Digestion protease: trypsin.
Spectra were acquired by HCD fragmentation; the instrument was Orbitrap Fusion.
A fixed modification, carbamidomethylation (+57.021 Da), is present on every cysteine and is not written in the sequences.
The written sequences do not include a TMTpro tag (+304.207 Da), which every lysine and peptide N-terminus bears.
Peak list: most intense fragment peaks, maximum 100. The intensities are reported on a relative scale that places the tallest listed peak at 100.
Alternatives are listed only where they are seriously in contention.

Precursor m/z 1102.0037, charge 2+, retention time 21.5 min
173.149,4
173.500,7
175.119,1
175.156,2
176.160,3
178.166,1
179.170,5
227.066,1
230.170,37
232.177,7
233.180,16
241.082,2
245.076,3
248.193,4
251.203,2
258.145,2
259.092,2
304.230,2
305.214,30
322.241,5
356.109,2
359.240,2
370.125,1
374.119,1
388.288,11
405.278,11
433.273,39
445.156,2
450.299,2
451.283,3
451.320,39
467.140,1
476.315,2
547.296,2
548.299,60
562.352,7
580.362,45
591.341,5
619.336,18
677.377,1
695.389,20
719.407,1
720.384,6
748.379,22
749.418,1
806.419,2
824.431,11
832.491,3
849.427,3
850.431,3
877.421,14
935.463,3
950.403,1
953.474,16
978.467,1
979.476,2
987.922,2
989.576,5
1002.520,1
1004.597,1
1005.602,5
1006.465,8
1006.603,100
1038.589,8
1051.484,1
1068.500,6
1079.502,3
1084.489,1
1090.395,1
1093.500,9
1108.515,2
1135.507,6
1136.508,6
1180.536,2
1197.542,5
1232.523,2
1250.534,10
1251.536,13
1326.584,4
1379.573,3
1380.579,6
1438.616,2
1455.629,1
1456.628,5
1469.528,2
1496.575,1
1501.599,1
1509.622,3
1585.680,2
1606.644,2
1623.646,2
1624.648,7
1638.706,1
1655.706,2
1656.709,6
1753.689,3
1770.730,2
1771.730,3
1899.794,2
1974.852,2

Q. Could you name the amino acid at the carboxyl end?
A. K (lysine).

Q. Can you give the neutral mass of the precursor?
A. A neutral mass of 2201.993 Da follows from (m/z − 1.00728) × 2.

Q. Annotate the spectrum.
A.
- 227.066: internal ED-18
- 241.082: internal EE-18
- 245.076: internal ED
- 259.092: internal EE
- 305.214: whole tag
- 356.109: internal EED-18
- 374.119: internal EED
- 405.278: a1
- 433.273: b1
- 445.156: internal DAEE
- 451.320: y1
- 548.299: b2
- 562.352: y2-18
- 580.362: y2
- 591.341: a3
- 619.336: b3
- 677.377: y3-18
- 695.389: y3
- 720.384: a4
- 748.379: b4
- 806.419: y4-18
- 824.431: y4
- 849.427: a5
- 850.431: a5 13C
- 877.421: b5
- 935.463: y5-18
- 953.474: y5
- 978.467: a6
- 1006.465: b6
- 1068.500: y6
- 1093.500: p-17^2
- 1135.507: b7
- 1136.508: b7 13C
- 1197.542: y7
- 1232.523: b8-18
- 1250.534: b8
- 1251.536: b8 13C
- 1326.584: y8
- 1379.573: b9
- 1455.629: y9
- 1623.646: b11
- 1655.706: y11
- 1770.730: y12
- 1771.730: y12 13C

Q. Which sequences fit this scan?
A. QDAEEEEDEEDEK, confident, 99%

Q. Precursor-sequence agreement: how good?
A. Against the calculated m/z of 1102.0045, the error is -0.7 ppm.

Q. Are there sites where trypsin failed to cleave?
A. None.

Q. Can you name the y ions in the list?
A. y1, y2, y3, y4, y5, y6, y7, y8, y9, y11 and y12.